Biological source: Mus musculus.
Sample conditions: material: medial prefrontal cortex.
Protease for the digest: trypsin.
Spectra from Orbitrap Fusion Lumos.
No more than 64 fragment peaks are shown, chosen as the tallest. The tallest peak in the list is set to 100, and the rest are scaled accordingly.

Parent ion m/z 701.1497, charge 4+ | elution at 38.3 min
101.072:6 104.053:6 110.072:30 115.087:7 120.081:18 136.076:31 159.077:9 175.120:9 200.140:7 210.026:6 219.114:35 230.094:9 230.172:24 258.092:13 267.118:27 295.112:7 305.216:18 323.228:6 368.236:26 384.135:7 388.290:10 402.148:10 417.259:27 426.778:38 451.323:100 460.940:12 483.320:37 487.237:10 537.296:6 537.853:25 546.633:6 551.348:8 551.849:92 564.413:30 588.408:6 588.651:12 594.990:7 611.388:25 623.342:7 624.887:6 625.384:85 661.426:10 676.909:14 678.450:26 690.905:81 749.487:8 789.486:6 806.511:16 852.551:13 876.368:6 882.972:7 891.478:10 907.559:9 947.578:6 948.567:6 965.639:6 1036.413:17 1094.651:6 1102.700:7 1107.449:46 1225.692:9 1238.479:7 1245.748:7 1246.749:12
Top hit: [TMTpro]-K[TMTpro]DIHFMPC[Carbamidomethyl]SGLTGANIK[TMTpro]
Confidence: 0.50
Runners-up: [TMTpro]-K[TMTpro]DIHFMPC[Carbamidomethyl]SGLTGANLK[TMTpro] 0.50
Peak labels, assuming the first: immonium M 104.053, immonium H 110.072, immonium F 120.081, int(TG) 159.077, int(PC[Carbamidomethyl]) 258.092, whole tag 305.216, b4^3 368.236, int(PC[Carbamidomethyl]SG) 402.148, b5^3 417.259, b2^2 426.778, y1 451.323, b6^3 460.940, b3^2 483.320, b8^3 546.633, b4^2 551.849, y2 564.413, b5^2 625.384, y3-NH3 661.426, y3 678.450, b6^2 690.905, y4 749.487, y5-NH3 789.486, y5 806.511, b2 852.551, b10^2 891.478, y6 907.559, b3 965.639, b4 1102.700